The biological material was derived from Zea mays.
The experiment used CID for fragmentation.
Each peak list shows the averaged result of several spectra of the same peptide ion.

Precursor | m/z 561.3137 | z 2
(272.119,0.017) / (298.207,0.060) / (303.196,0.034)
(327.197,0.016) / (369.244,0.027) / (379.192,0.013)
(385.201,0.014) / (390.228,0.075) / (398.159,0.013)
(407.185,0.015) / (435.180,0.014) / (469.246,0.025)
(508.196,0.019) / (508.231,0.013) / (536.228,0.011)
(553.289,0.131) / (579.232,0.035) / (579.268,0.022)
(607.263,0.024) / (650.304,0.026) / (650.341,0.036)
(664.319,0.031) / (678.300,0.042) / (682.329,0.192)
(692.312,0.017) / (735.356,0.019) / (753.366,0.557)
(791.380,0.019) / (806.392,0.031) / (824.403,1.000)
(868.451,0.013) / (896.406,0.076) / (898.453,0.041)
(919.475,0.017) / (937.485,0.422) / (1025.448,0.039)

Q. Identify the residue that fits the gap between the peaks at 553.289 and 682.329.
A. For a gap of 129.040, the match is glutamate (E), with residue mass 129.043.

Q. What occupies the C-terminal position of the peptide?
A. That is lysine (K).

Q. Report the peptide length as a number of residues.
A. The peptide is 11 residues long.

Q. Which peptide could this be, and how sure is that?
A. ALIAAEYSGVK
Posterior probability: 0.99
Other possibilities: none

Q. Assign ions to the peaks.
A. internal AAE at 272.119, b3 at 298.207, y3 at 303.196, b4 at 369.244, internal IAAE at 385.201, y4 at 390.228, internal YSGV at 407.185, internal AAEY at 435.180, y9²⁺ at 469.246, y5 at 553.289, y6-H2O at 664.319, y6 at 682.329, y7-H2O at 735.356, y7 at 753.366, y8-H2O at 806.392, y8 at 824.403, y9-H2O at 919.475, y9 at 937.485

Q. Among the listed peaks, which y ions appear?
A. y3, y4, y5, y6, y7, y8 and y9.

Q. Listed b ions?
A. b3 and b4.

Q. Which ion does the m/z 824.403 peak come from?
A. At m/z 824.403 the ion is y8, which denotes the last 8 residues (AAEYSGVK), charge 1+.

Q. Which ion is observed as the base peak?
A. m/z: 824.403 | Ion: y8 | Description: the last 8 residues (AAEYSGVK), charge 1+